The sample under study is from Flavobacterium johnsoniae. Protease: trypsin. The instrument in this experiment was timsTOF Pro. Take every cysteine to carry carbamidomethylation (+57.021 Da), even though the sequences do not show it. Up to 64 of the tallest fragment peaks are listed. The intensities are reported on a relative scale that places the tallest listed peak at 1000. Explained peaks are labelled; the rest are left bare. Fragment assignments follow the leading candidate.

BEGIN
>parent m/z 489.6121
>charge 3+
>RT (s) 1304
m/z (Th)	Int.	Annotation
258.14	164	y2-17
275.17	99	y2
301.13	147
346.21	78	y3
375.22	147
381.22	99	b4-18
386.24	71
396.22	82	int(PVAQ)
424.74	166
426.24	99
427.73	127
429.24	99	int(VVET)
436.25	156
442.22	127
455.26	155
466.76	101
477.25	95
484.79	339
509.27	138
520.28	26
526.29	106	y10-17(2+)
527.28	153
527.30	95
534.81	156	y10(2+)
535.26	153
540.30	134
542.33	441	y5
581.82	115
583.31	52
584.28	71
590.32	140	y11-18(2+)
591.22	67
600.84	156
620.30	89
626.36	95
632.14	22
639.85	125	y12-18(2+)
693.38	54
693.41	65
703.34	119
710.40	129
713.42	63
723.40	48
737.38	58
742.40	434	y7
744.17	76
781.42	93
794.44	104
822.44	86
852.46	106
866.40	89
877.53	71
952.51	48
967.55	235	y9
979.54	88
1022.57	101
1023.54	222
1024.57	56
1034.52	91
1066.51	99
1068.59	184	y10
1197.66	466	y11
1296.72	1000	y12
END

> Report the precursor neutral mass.
1465.814 Da, where the mass equals 3 times (m/z − 1.00728).

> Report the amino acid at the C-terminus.
Lysine [K].

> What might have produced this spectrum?
AVVETPKAEPVAQK
Reliability: firm

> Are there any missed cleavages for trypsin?
Yes, 1: after K7.

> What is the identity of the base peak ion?
The peak at m/z 1296.72 comes from y12, that is, the last 12 residues (VETPKAEPVAQK), charge 1+.

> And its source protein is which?
Dihydrolipoamide acetyltransferase component of pyruvate dehydrogenase complex (Fjoh_4988, A5F9X8), residues 192 to 205.